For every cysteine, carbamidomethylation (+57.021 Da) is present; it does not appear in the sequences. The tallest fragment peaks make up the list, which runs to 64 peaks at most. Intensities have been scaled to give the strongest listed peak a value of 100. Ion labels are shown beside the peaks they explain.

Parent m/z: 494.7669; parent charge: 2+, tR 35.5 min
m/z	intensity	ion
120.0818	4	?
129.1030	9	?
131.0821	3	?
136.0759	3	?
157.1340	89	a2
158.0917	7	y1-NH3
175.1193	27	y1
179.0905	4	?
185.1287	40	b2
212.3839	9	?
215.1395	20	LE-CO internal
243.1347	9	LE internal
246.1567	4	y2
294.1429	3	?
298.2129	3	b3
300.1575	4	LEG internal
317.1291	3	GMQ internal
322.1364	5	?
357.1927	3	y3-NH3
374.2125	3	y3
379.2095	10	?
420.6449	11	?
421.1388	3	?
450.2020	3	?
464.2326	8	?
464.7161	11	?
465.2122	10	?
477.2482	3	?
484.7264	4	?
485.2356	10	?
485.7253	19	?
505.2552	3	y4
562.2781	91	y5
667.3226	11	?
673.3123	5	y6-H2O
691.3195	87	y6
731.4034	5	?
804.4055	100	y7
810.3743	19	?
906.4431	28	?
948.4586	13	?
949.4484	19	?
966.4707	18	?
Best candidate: AILEGMQAR
Chance of being right: 0.99
Modifications: none; Monoisotopic mass: 987.5172 Da; Error: +2.1 ppm; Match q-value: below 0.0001; Protein match: Glutamate--cysteine ligase (BruAb2_0469, Q578P3); Position in protein: 60-68; Organism: Brucella abortus; Precursor neutral mass: 987.519 Da

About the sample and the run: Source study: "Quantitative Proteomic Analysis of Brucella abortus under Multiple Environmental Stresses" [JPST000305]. The sample derives from Brucella abortus. Experimental condition: strain: 104-M; material: cells. Enzyme: trypsin. The experiment used Q Exactive as its mass spectrometer.